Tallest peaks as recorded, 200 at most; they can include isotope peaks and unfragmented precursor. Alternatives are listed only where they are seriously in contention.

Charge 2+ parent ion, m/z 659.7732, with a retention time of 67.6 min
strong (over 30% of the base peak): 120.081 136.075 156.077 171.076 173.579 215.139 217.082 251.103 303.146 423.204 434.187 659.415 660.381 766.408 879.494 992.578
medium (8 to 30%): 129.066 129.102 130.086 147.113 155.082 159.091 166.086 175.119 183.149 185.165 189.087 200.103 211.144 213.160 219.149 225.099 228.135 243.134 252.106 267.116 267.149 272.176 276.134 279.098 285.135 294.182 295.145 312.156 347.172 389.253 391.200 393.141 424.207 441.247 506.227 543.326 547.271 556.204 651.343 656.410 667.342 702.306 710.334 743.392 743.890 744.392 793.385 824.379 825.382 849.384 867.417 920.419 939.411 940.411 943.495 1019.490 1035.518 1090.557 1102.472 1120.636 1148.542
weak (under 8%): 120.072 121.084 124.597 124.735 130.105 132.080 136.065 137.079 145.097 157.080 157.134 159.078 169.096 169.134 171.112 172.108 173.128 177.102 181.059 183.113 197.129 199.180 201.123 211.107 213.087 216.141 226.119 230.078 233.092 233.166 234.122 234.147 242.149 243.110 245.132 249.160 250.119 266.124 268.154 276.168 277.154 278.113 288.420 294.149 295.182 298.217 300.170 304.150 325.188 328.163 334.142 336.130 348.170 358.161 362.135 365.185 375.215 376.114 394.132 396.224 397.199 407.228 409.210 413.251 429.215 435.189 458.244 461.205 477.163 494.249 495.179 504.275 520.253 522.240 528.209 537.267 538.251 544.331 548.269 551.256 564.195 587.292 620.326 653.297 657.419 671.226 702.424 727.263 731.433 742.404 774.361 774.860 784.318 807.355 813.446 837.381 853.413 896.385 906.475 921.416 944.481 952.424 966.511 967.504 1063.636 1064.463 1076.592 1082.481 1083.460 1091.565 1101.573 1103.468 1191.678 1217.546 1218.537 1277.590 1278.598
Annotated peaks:
156.077 → y1 +H
303.146 → y2 +F
434.187 → y3 +M
547.271 → y4 +I
710.334 → y5 +Y
824.379 → y6 +N
939.411 → y7 +D
1102.472 → y8 +Y
217.082 → b2 +TD
495.179 → b4 +YD
285.135 → y2-H2O
807.355 → y6-NH3
461.205 → y7-H2O²⁺
362.135 → b3-H2O
477.163 → b4-H2O
189.087 → a2
391.200 → internal-NYI
393.141 → internal-YDN
506.227 → internal-DNYI
522.240 → internal-NYIM
556.204 → internal-YDNY
120.081 → immonium F
136.075 → immonium Y
121.084 → immonium F isotope
137.079 → immonium Y isotope
157.080 → y1 isotope
304.150 → y2 isotope
435.189 → y3 isotope
825.382 → y6 isotope
940.411 → y7 isotope
1103.468 → y8 isotope
Leading candidate: TDYDNYIMFH, probability 0.99
Chemical formula: C60H79N13O19S; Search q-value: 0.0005; Neutral mass: 1317.532 Da; Order taken from the database: T1-D2

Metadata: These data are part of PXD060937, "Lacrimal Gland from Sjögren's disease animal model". The sample comes from Mus musculus. The study compares the lacrimal gland proteome of a mouse model of Sjögren's disease and aqueous-deficient dry eye with wild-type control mice. Lacrimal glands from 38-week-old male NOD-derived NOR/LtJ mice and age- and sex-matched BALB/c controls were analysed by label-free quantitative proteomics. Sample details: material: lacrimal gland; strain: BALB/c; health: healthy control; time: 38 weeks of age; extract: urea lysate, S-Trap tryptic digest. Proteins were cut into peptides with trypsin. Instrument: Orbitrap Fusion ETD; fragmentation: HCD.